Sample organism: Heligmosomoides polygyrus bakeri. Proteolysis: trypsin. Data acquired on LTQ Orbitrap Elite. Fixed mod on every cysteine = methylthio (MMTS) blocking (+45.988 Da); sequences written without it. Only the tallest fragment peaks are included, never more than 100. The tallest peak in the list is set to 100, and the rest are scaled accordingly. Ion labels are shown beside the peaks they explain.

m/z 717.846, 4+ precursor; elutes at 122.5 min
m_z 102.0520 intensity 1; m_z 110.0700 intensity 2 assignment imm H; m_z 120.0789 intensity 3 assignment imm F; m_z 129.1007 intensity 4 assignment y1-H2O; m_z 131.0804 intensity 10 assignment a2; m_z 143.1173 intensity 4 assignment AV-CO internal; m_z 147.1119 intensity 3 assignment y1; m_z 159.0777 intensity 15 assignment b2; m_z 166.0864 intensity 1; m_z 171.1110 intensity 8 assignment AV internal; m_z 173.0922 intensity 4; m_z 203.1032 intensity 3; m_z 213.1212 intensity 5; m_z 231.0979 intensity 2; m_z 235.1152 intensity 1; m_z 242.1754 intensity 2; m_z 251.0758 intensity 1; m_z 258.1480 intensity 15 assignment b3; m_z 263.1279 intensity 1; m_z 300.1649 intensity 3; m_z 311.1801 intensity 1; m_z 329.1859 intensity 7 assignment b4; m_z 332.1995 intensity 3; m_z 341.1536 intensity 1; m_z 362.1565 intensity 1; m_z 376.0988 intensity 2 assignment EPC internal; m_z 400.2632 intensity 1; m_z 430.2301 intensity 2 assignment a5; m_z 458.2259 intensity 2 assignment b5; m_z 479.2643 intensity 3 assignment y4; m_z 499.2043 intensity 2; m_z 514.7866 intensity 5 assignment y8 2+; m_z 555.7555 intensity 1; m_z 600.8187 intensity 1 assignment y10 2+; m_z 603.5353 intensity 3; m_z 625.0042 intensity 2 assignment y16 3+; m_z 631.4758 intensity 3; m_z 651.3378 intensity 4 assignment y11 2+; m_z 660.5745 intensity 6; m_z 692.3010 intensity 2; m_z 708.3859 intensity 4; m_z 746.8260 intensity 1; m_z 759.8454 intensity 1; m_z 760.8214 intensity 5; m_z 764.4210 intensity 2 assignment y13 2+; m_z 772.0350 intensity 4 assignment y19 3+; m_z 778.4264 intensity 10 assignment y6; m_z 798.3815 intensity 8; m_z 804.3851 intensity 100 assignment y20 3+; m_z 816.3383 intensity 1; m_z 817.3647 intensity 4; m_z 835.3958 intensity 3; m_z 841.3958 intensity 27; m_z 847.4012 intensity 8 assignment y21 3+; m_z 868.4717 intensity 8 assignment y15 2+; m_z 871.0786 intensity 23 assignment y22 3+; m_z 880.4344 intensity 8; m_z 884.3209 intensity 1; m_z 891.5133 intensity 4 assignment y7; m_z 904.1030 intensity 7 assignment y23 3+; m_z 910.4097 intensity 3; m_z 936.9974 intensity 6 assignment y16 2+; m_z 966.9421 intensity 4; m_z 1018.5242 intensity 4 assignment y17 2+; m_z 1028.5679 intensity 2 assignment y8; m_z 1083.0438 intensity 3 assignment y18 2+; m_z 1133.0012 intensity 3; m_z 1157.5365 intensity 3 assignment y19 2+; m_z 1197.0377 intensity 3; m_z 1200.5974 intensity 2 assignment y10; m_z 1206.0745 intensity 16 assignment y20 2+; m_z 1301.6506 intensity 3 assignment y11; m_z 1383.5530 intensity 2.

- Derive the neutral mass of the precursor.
  Neutral mass = 4 × (m/z − 1.00728) = 2867.355 Da.

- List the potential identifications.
  SAVAEPCEYHHALLTGDHIWLFGQK 99%

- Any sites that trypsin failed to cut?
  Missed sites: 0.